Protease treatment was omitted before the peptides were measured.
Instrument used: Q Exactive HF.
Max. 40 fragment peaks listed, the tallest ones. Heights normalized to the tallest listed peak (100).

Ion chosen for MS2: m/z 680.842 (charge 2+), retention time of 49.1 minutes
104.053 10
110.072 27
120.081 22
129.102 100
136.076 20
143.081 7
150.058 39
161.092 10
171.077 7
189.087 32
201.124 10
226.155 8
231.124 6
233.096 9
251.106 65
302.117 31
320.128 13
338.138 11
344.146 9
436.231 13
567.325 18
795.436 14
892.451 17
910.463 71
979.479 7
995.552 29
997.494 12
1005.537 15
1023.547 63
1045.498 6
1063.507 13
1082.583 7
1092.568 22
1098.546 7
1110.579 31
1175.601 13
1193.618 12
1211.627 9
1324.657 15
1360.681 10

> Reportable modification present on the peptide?
None to report.

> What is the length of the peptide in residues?
12 residues.

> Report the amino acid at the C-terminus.
Methionine, i.e. M.

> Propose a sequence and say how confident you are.
STKHILDDISTM [0.99]

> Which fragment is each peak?
ion	m/z
b8+	910.46
y2+	251.11
b9+	1023.55
y1+	150.06
b2+	189.09
b10+	1110.58
a9+	995.55
immonium H	110.07
b10-H2O+	1092.57
b5+	567.33
b8-H2O+	892.45
b9-H2O+	1005.54
b7+	795.44
b4-H2O+	436.23
y3-H2O+	320.13
b11-H2O+	1193.62
y3+	338.14
int IS	201.12
immonium M	104.05
a2+	161.09
precursor+	1360.68
int LDD	344.15
b11+	1211.63
y2-H2O+	233.10
b2-H2O+	171.08
a10+	1082.58

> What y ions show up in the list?
y1, y2 and y3.

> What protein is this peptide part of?
Caskin-2 (CASKIN2, Q8WXE0, Homo sapiens), residues 1178 to 1189.

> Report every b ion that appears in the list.
b2, b5, b7, b8, b9, b10 and b11.

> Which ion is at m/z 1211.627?
That's b11+ at m/z 1211.627, in other words the first 11 residues (STKHILDDIST), charge 1+.